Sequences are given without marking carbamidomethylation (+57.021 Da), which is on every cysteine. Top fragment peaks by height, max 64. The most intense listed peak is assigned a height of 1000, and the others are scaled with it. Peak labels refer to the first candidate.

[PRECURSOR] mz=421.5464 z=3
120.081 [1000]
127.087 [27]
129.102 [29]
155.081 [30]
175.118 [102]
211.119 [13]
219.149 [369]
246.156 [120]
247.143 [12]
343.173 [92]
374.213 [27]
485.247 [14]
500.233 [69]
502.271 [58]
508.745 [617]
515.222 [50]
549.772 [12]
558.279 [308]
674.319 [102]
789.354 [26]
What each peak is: 175.118 (y1) | 246.156 (y2) | 374.213 (y3) | 502.271 (y4) | 674.319 (y6) | 508.745 (y9^2) | 558.279 (y10^2) | 247.143 (b2) | 485.247 (y4-NH3) | 500.233 (b9-H2O^2) | 219.149 (a2) | 343.173 (int(ARN[+0.9840])) | 120.081 (imm(F))
Candidates, best first:
  FVARN[+0.9840]GDQQAR: 98%
Formula: C52H83N19O18 | Monoisotopic mass: 1261.6163 Da | Mass error: +0.8 ppm | Matched intensity: 94% | Cleavages seen: 7 of 10 | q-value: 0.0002 | Protein match: Large ribosomal subunit protein uL6 (rplF, Q88QM0) | Species: Pseudomonas putida

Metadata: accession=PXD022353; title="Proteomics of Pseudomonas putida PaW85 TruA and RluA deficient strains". The sample material stems from Pseudomonas putida KT2440. Conditions of this sample: strain: PaW85 (KT2440 isogenic); material: whole cells; genotype: rluA deletion; medium: M9 glucose + casamino acids; time: mid-log phase. Proteolysis: trypsin. Acquired on LTQ Orbitrap XL.